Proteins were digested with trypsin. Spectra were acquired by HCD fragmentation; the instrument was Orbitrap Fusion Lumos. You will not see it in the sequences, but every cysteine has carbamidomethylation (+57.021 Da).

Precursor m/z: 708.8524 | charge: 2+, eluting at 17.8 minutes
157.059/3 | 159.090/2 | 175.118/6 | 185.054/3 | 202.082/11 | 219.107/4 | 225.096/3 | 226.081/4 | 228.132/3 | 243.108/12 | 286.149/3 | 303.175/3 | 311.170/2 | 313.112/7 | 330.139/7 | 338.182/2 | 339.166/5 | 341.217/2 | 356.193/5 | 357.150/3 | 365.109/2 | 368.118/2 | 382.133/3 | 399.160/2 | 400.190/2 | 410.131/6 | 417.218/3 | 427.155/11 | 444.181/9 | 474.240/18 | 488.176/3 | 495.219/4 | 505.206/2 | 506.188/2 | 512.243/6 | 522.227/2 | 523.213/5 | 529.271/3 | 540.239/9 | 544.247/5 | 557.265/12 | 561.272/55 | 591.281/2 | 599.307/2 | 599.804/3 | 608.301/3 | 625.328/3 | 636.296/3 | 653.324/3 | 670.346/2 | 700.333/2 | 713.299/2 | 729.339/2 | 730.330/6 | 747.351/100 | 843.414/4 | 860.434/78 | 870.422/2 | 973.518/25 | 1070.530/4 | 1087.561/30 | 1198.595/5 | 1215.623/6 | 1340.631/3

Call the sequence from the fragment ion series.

Neutral precursor mass: 1415.690 Da, from m/z 708.8524 at charge 2+.

y ladder, read from the C-terminal end, beginning with water plus a proton (19.018):
y1 175.118: +156.100 = R
y2 303.175: +128.057 = Q
y3 417.218: +114.043 = N
y4 474.240: +57.022 = G
y5 561.272: +87.032 = S
y6 747.351: +186.079 = W
y7 860.434: +113.083 = L/I
y8 973.518: +113.084 = L/I
y9 1087.561: +114.043 = N
y10 1215.623: +128.062 = Q
Beyond the last y ion, up to the whole peptide (MH+): 201.07 = maybe N + S; order not shown

b ladder from the N-terminus, baseline proton = 1.007:
b2 202.082: +201.075 = maybe N + S; order not shown
b3 330.139: +128.057 = Q
b4 444.181: +114.042 = N
b5 557.265: +113.084 = L/I
b6 670.346: +113.081 = L/I

Partial sequence: [201.075]QNLLWSGNQR. Each L may be isoleucine.

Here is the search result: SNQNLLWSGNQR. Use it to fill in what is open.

201.075 Da is SN, whose residues add up to 201.075.
Whole peptide: calculated 1415.691 Da, measured 1415.690.

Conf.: 99%
Peak identities:
- 159.090: Imm-W
- 175.118: y1
- 185.054: b2-NH3
- 202.082: b2
- 228.132: internal NL
- 243.108: internal NQ
- 286.149: y2-NH3
- 303.175: y2
- 313.112: b3-NH3
- 330.139: b3
- 341.217: internal NLL
- 356.193: internal QNL
- 357.150: internal NQN
- 400.190: y3-NH3
- 417.218: y3
- 427.155: b4-NH3
- 444.181: b4
- 474.240: y4
- 529.271: a5
- 540.239: b5-NH3
- 544.247: y5-NH3
- 557.265: b5
- 561.272: y5
- 599.307: y10-H2O^2+
- 599.804: y10-NH3^2+
- 653.324: b6-NH3
- 670.346: b6
- 700.333: precursor-NH3^2+
- 729.339: y6-H2O
- 730.330: y6-NH3
- 747.351: y6
- 843.414: y7-NH3
- 860.434: y7
- 973.518: y8
- 1070.530: y9-NH3
- 1087.561: y9
- 1198.595: y10-NH3
- 1215.623: y10